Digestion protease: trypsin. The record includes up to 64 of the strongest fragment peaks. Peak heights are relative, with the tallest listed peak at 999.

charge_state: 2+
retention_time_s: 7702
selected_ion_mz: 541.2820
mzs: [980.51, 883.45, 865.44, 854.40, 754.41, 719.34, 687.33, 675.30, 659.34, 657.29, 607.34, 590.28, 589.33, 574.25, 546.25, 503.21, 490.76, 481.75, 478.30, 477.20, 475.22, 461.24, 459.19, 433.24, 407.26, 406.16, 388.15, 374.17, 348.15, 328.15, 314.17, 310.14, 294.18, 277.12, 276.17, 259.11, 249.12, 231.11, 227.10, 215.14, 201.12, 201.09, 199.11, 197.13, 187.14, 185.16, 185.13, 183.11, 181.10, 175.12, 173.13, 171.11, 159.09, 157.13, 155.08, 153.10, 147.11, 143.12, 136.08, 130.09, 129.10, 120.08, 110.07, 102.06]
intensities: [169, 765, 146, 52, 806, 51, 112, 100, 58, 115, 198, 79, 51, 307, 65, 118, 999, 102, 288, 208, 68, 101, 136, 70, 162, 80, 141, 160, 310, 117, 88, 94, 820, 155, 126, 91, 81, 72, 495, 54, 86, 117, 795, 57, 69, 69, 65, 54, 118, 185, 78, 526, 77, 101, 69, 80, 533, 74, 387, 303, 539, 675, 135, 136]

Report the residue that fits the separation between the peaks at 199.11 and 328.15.
It works out to 129.04, which fits glutamate (E) (residue mass 129.04).

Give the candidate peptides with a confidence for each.
TPEFEAIFK (confident, 99%)

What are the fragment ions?
immonium E 102.06, immonium F 120.08, y(1)-H2O 129.10, y(1)-NH3 130.09, y(1) 147.11, int(AI-CO) 157.13, a(2) 171.11, b(2)-H2O 181.10, int(AI) 185.13, b(2) 199.11, int(EA) 201.09, int(PE) 227.10, int(EF-CO) 249.12, int(EF-H2O) 259.11, y(2)-H2O 276.17, int(EF) 277.12, y(2) 294.18, b(3)-H2O 310.14, int(EAI) 314.17, b(3) 328.15, int(FEA) 348.15, int(PEF) 374.17, int(EFE-H2O) 388.15, int(EFE) 406.16, y(3) 407.26, int(FEAI) 461.24, b(4) 475.22, int(EFEA) 477.20, y(4) 478.30, y(8)-H2O++ 481.75, y(8)++ 490.76, int(PEFE) 503.21, int(PEFEA) 574.25, y(5)-H2O 589.33, y(5) 607.34, b(6)-H2O 657.29, b(6) 675.30, int(PEFEAI) 687.33, y(6) 754.41, y(7)-H2O 865.44, y(7) 883.45, y(8) 980.51

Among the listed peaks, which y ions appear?
y1, y2, y3, y4, y5, y6, y7 and y8.

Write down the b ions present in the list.
b2, b3, b4 and b6.

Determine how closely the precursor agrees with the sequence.
Using the theoretical m/z of 541.2819, one obtains an error of +0.3 ppm.